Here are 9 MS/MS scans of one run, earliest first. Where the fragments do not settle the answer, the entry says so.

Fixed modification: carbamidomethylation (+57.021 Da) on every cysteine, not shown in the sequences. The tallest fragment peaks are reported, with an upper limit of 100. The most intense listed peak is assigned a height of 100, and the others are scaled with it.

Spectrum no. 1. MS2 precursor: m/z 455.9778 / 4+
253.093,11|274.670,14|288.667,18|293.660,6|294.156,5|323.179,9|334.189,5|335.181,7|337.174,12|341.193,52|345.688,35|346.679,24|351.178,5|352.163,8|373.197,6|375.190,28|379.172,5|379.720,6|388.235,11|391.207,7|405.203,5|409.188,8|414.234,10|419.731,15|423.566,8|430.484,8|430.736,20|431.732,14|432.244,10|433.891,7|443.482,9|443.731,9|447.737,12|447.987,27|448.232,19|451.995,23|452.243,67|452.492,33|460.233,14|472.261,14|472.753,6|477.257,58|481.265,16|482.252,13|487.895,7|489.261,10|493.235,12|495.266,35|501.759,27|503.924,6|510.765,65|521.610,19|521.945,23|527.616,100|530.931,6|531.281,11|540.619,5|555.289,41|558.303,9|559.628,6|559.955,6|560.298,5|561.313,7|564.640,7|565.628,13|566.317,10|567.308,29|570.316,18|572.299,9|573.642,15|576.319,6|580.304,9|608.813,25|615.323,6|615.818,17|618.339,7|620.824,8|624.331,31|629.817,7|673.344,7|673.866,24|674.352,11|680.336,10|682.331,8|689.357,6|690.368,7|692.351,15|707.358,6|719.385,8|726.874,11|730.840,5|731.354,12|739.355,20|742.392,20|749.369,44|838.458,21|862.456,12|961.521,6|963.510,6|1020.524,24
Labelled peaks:
| m/z | ion |
|---|---|
| 608.813 | y12++ |
| 838.458 | y8 |
| 739.355 | y14++ |
| 419.731 | y8++ |
| 493.235 | y14+++ |
| 580.304 | y11++ |
| 682.331 | y13++ |
| 707.358 | y14-CH4SO++ |
| 530.931 | y15+++ |
| 730.840 | y14-NH3++ |
Top candidate: MVINM(+15.99)GPSHPATHGTVR (85%)
Mods: oxidation on M5; Source protein: NADH-quinone oxidoreductase subunit D (nuoD, Q1D8S7); Residues: 32-48; Stretches of unproven order: M1-V2, P7-H9, P10-R17
Probable second peptide in the scan: NKPHVNIGTIGHVDHGK, charge 4, m/z 456.50; its peaks: y3 341.193, b4 477.257, y5 555.289, b6 690.368, y6 692.351, y7 749.369, y8 862.456, b9 961.521, y10 1020.524

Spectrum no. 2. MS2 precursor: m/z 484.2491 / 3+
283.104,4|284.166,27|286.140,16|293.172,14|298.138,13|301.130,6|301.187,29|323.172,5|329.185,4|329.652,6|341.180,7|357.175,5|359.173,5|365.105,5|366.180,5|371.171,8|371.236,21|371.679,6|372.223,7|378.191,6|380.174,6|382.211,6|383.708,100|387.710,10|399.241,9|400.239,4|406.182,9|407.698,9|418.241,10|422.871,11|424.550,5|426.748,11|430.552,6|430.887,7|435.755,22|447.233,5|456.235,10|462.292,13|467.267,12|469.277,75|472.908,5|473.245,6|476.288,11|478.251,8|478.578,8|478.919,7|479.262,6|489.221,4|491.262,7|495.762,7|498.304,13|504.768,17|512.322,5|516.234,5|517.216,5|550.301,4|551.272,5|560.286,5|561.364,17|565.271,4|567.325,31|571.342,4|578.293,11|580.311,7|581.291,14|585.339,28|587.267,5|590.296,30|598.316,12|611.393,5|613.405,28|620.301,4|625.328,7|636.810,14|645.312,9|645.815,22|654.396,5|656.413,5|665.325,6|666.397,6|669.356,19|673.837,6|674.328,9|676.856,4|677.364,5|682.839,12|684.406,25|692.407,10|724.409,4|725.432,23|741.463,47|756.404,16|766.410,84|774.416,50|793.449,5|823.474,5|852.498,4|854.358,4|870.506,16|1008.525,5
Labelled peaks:
| m/z | ion |
|---|---|
| 561.364 | y5 |
| 462.292 | y4 |
| 692.407 | y6 |
| 371.171 | b6-H2O++ |
| 478.578 | precursor-NH3+++ |
| 478.251 | precursor-H2O+++ |
| 329.652 | b5++ |
| 380.174 | b6++ |
| 301.130 | b2 |
| 793.449 | y7 |
| 587.267 | b10-H2O++ |
Top candidate: HYKNDTMVTTLK (90%)
Mods: none; Source protein: Thioredoxin domain-containing protein (MXAN_0290, Q1DFK3); Residues: 67-78; Stretches of unproven order: H1-Y2, K3-D5, T9-K12
Probable second peptide in the scan: KAAQVSVPAEPPQK, charge 3, m/z 483.94; its peaks: y3 372.223, y4 469.277, b5 498.304, b6 585.339, y6 669.356, b7 684.406, y7 766.410, b9 852.498

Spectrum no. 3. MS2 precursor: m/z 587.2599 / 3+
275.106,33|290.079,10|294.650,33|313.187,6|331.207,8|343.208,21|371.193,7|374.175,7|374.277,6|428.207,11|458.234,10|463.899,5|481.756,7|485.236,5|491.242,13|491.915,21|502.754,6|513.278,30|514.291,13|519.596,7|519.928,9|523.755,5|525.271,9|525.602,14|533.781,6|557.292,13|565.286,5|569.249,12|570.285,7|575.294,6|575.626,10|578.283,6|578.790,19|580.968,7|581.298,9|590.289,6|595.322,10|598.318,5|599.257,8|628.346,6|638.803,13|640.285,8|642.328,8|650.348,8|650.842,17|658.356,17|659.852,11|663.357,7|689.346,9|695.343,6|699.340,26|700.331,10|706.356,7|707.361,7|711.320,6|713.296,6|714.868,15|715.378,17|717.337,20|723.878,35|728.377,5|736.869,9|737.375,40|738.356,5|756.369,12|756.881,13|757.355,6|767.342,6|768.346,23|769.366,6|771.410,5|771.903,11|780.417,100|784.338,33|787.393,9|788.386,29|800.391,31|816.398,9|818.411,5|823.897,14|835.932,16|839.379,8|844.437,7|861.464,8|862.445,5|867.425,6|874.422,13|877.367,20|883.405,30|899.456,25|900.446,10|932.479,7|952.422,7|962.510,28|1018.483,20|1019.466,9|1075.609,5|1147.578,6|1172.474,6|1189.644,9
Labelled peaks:
| m/z | ion |
|---|---|
| 294.650 | y5++ |
| 784.338 | b8 |
| 883.405 | b9 |
| 717.337 | y6 |
| 877.367 | y7 |
| 491.242 | y4 |
| 331.207 | y3 |
| 599.257 | b5 |
| 713.296 | b7 |
| 1172.474 | b11 |
Top candidate: FDQAHGGAVCEPCGVR (90%)
Mods: only the fixed ones; Source protein: DNA repair protein RecO (recO, Q1D7T4); Residues: 167-182; Stretches of unproven order: F1-H5, G14-R16
Probable second peptide in the scan: AQLEQNITDEKDKVK, charge 3, m/z 586.98; its peaks: b3 313.187, y3 374.277, b5 570.285, y7 861.464, y8 962.510, y10 1189.644

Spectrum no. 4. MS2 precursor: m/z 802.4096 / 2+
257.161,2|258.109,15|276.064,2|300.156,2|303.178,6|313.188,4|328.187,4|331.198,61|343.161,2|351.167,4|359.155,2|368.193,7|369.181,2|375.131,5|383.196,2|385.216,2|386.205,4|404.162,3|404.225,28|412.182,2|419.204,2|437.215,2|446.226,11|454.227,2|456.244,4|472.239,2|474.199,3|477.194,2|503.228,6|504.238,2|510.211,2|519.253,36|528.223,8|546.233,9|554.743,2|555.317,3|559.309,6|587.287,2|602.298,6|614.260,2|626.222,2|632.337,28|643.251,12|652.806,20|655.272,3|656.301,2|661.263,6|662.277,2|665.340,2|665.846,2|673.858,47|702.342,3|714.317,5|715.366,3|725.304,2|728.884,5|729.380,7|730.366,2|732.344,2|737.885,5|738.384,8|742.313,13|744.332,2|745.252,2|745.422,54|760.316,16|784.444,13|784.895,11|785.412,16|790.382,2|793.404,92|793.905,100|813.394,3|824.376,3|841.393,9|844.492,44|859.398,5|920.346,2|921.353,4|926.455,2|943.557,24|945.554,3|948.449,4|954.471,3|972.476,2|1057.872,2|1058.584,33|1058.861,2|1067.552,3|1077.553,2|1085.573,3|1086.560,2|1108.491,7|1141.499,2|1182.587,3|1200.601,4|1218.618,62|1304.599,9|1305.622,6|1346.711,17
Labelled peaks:
| m/z | ion |
|---|---|
| 793.905 | precursor-NH3++ |
| 793.404 | precursor-H2O++ |
| 1218.618 | y11 |
| 745.422 | y7 |
| 673.858 | y12++ |
| 844.492 | y8 |
| 519.253 | y5 |
| 1058.584 | y10 |
| 404.225 | y4 |
| 632.337 | y6 |
| 943.557 | y9 |
| 1346.711 | y12 |
| 258.109 | b2 |
| 742.313 | b6-H2O |
| 643.251 | b5-H2O |
| 546.233 | b4 |
| 841.393 | b7-H2O |
| 738.384 | y13++ iso1 |
| 528.223 | b4-H2O |
| 368.193 | b3-H2O |
| 729.380 | y13-NH3++ |
| 303.178 | y3 |
| 503.228 | internal-KCDV |
| 661.263 | b5 |
| 859.398 | b7 |
| 737.885 | y13++ |
| 728.884 | y13-H2O++ |
| 375.131 | internal-CDV |
| 1200.601 | b10 |
| 386.205 | b3 |
| 1067.552 | b9-H2O |
| 954.471 | b8-H2O |
| 1085.573 | b9 |
| 404.162 | internal-KCD |
| 1182.587 | b10-H2O |
| 474.199 | internal-CDVV |
| 972.476 | b8 |
| 665.846 | y12-NH3++ iso1 |
| 665.340 | y12-NH3++ |
| 257.161 | internal-QK |
| 276.064 | internal-CD |
| 369.181 | b3-NH3 |
Top candidate: EQKCDVVLIDTAGR (50%) or EQKCDVVIIDTAGR (50%)
The I/L forms fit the peaks equally well.

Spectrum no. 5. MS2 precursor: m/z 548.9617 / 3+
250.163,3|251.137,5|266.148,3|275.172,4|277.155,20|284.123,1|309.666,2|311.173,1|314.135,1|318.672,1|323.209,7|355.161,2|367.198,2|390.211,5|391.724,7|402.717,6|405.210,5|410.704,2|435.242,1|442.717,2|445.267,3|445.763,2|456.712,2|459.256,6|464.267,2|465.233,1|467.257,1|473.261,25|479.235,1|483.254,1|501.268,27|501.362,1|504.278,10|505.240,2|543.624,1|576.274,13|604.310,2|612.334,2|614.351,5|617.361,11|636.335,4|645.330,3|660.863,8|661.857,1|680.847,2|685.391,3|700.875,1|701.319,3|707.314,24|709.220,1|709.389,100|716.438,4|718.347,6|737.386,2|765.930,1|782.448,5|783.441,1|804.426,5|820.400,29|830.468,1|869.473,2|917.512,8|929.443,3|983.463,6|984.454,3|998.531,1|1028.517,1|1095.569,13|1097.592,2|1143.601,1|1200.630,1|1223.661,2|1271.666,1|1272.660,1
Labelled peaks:
| m/z | ion |
|---|---|
| 617.361 | y5 |
| 504.278 | y4 |
| 718.347 | b7 |
| 405.210 | y3 |
| 716.438 | y6 |
| 701.319 | b7-NH3 |
| 929.443 | b9 |
| 464.267 | y8++ |
| 456.712 | b9-NH3++ |
| 604.310 | b6 |
| 830.468 | y7 |
| 1028.517 | b10 |
| 465.233 | b9++ |
Top candidate: KAFEAGNPNVLVTER (90%)
Mods: none; Source protein: 3-deoxy-8-phosphooctulonate synthase (kdsA, Q1DDB8); Residues: 155-169; Stretches of unproven order: K1-G6, T13-R15
Probable second peptide in the scan: ILPPKPESPALPEGAK, charge 3, m/z 548.65; its peaks: y3 275.172, y5 501.268, y6 614.351, y7 685.391, y9 869.473, y11 1095.569, y12 1223.661

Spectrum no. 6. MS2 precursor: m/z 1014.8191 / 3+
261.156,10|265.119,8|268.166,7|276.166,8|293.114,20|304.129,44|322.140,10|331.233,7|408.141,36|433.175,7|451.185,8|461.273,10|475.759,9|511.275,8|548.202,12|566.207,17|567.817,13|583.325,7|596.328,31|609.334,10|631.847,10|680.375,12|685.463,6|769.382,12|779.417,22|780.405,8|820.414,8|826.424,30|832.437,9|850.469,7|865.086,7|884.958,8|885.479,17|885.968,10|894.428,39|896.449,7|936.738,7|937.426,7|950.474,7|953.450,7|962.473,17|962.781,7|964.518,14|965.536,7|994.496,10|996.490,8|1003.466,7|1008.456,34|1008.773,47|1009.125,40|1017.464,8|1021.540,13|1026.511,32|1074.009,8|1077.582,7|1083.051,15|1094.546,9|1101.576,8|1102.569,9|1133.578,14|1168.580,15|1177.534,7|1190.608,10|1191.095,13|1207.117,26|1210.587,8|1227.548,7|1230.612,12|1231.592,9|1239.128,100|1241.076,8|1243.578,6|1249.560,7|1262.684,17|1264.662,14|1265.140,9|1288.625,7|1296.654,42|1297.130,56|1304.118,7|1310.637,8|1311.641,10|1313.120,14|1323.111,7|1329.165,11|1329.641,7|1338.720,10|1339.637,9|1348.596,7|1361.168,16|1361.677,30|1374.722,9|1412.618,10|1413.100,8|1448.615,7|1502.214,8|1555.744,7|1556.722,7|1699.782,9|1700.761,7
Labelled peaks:
| m/z | ion |
|---|---|
| 1239.128 | y21++ |
| 304.129 | b3-H2O |
| 1296.654 | y22++ |
| 1009.125 | precursor-NH3+++ |
| 408.141 | internal-YED |
| 1026.511 | y17++ |
| 1361.677 | y23++ iso1 |
| 779.417 | y13-H2O++ |
| 566.207 | b5 |
| 1361.168 | y23++ |
| 1083.051 | y18++ |
| 1133.578 | y19++ |
| 1230.612 | y21-NH3++ |
| 548.202 | b5-H2O |
| 1329.165 | y23-CH4SO++ |
| 322.140 | b3 |
| 1190.608 | y20++ |
| 451.185 | b4 |
| 1101.576 | y19-CH4SO++ |
| 331.233 | y3 |
| 433.175 | b4-H2O |
| 685.463 | y6 |
Top candidate: GTYEDPNTIEM(+15.99)LSDRFNENDLQLIAK (90%)
Mods: oxidation on M11; Source protein: Penicillin-binding protein activator LpoB (MXAN_5684, Q1D0K1); Residues: 28-53; Stretches of unproven order: G1-Y3, E10-D20, L21-L23, I24-K26

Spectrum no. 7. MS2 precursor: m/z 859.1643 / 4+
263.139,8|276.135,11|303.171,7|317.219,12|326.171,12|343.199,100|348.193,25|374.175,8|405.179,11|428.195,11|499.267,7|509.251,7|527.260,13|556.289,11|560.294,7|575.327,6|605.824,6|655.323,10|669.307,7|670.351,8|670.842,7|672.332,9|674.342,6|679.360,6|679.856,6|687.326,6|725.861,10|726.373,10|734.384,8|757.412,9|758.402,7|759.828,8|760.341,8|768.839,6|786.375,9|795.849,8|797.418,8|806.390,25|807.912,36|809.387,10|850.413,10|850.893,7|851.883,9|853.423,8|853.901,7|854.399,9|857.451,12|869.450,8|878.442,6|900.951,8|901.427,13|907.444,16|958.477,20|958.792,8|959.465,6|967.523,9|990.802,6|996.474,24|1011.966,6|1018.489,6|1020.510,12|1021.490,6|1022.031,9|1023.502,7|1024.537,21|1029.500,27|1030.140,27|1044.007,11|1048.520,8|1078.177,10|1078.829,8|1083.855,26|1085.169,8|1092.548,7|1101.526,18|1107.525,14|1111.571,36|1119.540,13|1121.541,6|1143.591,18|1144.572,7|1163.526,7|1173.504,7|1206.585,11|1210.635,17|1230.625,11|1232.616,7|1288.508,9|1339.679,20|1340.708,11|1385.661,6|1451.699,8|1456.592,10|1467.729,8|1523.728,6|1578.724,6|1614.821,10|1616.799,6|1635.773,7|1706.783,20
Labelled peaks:
| m/z | ion |
|---|---|
| 807.912 | y15++ |
| 1111.571 | y11 |
| 1029.500 | y29+++ |
| 1083.855 | y30+++ |
| 348.193 | b3 |
| 996.474 | y28+++ |
| 1024.537 | y10 |
| 1339.679 | y13 |
| 1101.526 | y21++ |
| 1210.635 | y12 |
| 1107.525 | y31+++ |
| 901.427 | b17-H2O++ |
| 1119.540 | b10 |
| 1020.510 | a9 |
| 857.451 | y16++ |
| 317.219 | y3 |
| 556.289 | y11++ |
| 1044.007 | y20++ |
| 405.179 | internal-FQE |
| 1614.821 | y15 |
| 725.861 | y14-NH3++ |
| 851.883 | b16-H2O++ |
| 672.332 | b6-H2O |
| 967.523 | y9 |
| 900.951 | y17++ |
| 1048.520 | b9 |
| 760.341 | b14++ |
| 670.351 | y13++ |
| 797.418 | y7 |
| 734.384 | y14++ |
| 1467.729 | y14 |
| 1232.616 | b11 |
| 1635.773 | b31-NH3++ |
| 605.824 | y12++ |
| 674.342 | b12++ |
Top candidate: LAYVDQSRDALDGDNSVFQEVSGGLDHLDLGK (99%)
Mods: none; Source protein: Energy-dependent translational throttle protein EttA (mac1, Q1DEU5); Residues: 390-421; Stretches of unproven order: D5-D9, G13-D14, G24-L25, D26-D29, L30-K32
Probable second peptide in the scan: IMELSPDELAASLEAK, charge 2, m/z 858.94; its peaks: b3 374.175, b7 786.375, y11 1143.591, y12 1230.625

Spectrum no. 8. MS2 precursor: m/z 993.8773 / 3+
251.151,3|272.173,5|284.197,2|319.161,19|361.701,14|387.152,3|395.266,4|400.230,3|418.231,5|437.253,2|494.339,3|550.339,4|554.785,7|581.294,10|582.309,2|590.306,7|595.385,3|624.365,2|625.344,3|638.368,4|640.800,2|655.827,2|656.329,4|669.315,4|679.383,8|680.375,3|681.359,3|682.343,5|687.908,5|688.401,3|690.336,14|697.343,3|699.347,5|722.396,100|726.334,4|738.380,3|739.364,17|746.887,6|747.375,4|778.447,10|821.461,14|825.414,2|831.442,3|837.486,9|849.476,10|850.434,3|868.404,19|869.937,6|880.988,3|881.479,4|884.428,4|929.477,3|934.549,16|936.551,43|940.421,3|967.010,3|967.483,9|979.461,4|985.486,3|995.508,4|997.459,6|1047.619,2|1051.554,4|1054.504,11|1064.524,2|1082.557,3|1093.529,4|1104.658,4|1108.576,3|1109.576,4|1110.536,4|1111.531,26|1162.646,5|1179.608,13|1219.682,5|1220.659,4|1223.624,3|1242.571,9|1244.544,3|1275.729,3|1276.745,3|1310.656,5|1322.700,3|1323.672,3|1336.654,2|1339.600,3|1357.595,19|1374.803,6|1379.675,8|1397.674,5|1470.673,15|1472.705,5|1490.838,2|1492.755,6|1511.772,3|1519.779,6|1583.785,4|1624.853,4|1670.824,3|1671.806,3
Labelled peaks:
| m/z | ion |
|---|---|
| 722.396 | y6 |
| 936.551 | b11 |
| 934.549 | y8 |
| 361.701 | y6++ |
| 821.461 | y7 |
| 837.486 | b10 |
| 679.383 | y13-H2O++ |
| 1374.803 | b15 |
| 1219.682 | y11 |
| 272.173 | y2 |
| 1162.646 | b13 |
| 395.266 | b4 |
| 1104.658 | y10 |
| 669.315 | internal-PELVDD |
| 387.152 | internal-VDDG |
| 494.339 | b5 |
| 1275.729 | b14 |
| 625.344 | y5 |
| 595.385 | b6 |
| 400.230 | y3 |
| 688.401 | y13++ |
| 1047.619 | y9 |
| 284.197 | internal-GIL |
Top candidate: VPVVVTGAGGVPELVDDGVDGILVPPQQPR (99%)
Mods: none; Source protein: Glycosyl transferase, group 1 family protein (MXAN_7445, Q1CVM3); Residues: 334-363; Stretches of unproven order: V1-V4, G7-G10, P12-E13, G18-V19, P26-Q27, P29-R30

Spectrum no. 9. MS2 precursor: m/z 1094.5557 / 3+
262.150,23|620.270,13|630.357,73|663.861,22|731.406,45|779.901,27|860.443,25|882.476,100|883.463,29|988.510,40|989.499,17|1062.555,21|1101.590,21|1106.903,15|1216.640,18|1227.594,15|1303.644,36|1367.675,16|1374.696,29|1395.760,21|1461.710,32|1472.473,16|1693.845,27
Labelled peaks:
| m/z | ion |
|---|---|
| 882.476 | b9 |
| 630.357 | y6 |
| 731.406 | y7 |
| 988.510 | y9 |
| 1303.644 | y12 |
| 1461.710 | y14 |
| 1374.696 | y13 |
| 860.443 | y8 |
| 262.150 | y2 |
| 1062.555 | b11-H2O |
| 1101.590 | y10 |
| 1216.640 | y11 |
Top candidate: LALDQGANVPTFVSYMLSASDIQETPATVSR (90%)
Mods: none; Source protein: DNA/RNA non-specific endonuclease (MXAN_5693, Q1D0J2); Residues: 239-269; Stretches of unproven order: L1-V9, P10-L17, P26-V29, S30-R31

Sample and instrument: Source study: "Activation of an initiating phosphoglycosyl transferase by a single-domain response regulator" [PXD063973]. Source species: Myxococcus xanthus DK 1622. The sample: strain: DK1622 background; material: cells. The proteins underwent trypsin digestion. Fragmentation: HCD; instrument: Orbitrap Exploris 480.